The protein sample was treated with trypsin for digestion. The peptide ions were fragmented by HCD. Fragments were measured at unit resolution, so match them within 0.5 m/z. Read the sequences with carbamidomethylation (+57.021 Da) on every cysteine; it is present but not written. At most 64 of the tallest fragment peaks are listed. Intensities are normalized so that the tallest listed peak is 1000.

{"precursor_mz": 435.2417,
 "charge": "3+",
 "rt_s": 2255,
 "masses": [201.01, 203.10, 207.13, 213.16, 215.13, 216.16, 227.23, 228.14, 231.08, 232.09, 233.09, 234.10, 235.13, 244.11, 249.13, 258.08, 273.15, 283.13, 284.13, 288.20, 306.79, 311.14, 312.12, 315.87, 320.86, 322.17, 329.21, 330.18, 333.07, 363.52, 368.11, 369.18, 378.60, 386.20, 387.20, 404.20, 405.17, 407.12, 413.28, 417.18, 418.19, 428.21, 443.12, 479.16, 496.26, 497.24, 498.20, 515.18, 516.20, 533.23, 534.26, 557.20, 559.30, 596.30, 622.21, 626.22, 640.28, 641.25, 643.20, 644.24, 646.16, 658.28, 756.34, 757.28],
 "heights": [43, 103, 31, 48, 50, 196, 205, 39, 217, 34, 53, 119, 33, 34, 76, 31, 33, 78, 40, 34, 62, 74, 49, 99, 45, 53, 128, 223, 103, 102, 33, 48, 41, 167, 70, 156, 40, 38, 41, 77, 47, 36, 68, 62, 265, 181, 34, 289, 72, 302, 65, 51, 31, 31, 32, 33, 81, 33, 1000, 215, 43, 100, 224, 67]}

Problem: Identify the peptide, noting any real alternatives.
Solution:
1. TEVLNTLEGLSK (0.99)

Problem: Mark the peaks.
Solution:
203.10 a2
216.16 y2-18
231.08 b2
234.10 y2
329.21 y3-18
330.18 b3 or y3-17
386.20 b7^2 or y4-18
404.20 y4
405.17 y4 13C
443.12 b4
515.18 y5-18
533.23 y5
534.26 y5 13C
557.20 b5
640.28 b6-18
658.28 b6